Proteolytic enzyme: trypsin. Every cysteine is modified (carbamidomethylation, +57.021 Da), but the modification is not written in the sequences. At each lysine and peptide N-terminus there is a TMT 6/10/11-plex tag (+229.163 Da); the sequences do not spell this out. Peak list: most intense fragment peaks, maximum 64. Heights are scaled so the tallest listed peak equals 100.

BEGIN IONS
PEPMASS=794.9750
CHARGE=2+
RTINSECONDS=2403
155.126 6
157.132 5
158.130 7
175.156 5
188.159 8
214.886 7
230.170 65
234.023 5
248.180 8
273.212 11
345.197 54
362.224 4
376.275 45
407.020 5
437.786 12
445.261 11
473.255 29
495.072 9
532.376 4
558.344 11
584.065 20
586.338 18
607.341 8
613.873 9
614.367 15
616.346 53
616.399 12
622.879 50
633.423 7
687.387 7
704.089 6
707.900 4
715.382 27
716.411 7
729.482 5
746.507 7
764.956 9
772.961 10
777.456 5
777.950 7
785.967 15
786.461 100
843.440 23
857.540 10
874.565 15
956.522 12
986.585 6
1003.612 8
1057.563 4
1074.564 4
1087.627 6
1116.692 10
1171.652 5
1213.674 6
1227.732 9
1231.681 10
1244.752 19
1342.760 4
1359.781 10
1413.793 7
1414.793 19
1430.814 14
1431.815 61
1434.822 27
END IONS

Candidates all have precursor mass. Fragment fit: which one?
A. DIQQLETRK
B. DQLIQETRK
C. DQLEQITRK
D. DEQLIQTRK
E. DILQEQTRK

C, sequence DQLEQITRK.

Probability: 99%
Matched peaks: 230.17 -> whole tag; 345.20 -> b_1; 376.28 -> y_1; 437.79 -> y_5++; 445.26 -> a_2; 473.26 -> b_2; 532.38 -> y_2; 558.34 -> a_3; 586.34 -> b_3; 607.34 -> b_8++; 613.87 -> y_8-H2O++; 614.37 -> y_8-NH3++; 616.40 -> y_3-NH3; 622.88 -> y_8++; 633.42 -> y_3; 687.39 -> a_4; 715.38 -> b_4; 729.48 -> y_4-NH3; 746.51 -> y_4; 785.97 -> p-H2O++; 786.46 -> p-NH3++; 843.44 -> b_5; 857.54 -> y_5-NH3; 874.57 -> y_5; 956.52 -> b_6; 986.59 -> y_6-NH3; 1003.61 -> y_6; 1057.56 -> b_7; 1116.69 -> y_7; 1213.67 -> b_8; 1227.73 -> y_8-NH3; 1244.75 -> y_8